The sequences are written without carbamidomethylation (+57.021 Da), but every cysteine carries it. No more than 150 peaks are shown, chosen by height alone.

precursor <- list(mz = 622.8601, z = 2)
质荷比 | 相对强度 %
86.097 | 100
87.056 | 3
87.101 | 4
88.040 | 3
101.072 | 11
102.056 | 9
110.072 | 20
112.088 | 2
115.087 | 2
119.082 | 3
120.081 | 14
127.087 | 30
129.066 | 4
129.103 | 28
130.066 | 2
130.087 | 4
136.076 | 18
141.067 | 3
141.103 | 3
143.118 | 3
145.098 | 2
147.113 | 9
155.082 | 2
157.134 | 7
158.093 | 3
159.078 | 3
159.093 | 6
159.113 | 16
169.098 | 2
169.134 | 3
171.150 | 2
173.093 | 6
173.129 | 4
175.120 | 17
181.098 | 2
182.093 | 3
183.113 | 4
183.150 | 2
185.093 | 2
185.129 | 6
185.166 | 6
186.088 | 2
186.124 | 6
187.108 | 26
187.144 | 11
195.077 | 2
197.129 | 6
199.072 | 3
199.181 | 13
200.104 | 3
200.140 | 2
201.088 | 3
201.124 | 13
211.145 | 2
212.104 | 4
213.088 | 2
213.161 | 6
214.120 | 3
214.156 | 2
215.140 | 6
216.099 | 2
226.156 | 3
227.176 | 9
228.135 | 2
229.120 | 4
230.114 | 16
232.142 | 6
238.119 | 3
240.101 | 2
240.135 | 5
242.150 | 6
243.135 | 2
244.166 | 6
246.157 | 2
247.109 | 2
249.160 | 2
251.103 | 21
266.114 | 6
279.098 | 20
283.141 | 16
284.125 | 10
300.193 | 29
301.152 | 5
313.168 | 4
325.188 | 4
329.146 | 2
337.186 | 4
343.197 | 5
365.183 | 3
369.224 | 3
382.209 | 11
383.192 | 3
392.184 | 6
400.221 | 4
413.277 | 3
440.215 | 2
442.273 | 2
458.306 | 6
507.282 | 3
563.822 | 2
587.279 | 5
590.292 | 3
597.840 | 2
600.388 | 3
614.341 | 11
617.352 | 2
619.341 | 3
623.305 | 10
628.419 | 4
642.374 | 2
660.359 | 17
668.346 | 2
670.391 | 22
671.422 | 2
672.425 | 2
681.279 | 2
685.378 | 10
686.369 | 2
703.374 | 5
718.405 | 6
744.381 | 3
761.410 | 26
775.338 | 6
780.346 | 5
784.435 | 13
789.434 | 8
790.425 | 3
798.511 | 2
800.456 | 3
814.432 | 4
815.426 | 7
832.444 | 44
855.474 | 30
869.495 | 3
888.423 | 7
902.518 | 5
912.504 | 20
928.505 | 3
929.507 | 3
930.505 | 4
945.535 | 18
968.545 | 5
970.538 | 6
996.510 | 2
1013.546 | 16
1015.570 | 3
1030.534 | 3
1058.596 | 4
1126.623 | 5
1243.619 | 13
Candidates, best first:
* SVIIATGAK[Carbamyl]WR [90%]
Elemental formula: C56H93N17O15; Error: +1.6 ppm; Share of listed intensity explained: 32%; Precursor neutral mass: 1243.706 Da; Order taken from the database: S1-V2, G7-W10
Peak annotations:
175.120	y1
660.359	y5
761.410	y6
832.444	y7
945.535	y8
187.108	b2
300.193	b3
413.277	b4
158.093	y1-NH3
744.381	y6-NH3
814.432	y7-H2O
815.426	y7-NH3
928.505	y8-NH3
169.098	b2-H2O
159.113	a2
212.104	int(ATG-H2O)
230.114	int(ATG)
301.152	int(ATGA)
343.197	int(IATG)
86.097	imm. L/I
112.088	imm. R-NH3
159.093	imm. W
87.101	imm. L/I isotope
929.507	y8-NH3 isotope

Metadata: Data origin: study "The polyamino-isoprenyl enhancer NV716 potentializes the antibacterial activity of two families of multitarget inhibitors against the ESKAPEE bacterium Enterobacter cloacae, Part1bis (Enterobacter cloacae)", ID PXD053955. Material from Enterobacter cloacae was analysed. Sample conditions: strain: ATCC 23355; material: cell lysate; extract: streptavidin enrichment of click-labelled proteins. The enzyme used for digestion was trypsin. The peptides were measured on Q Exactive Plus. Charge deconvolution was applied to those fragments whose charge was readable.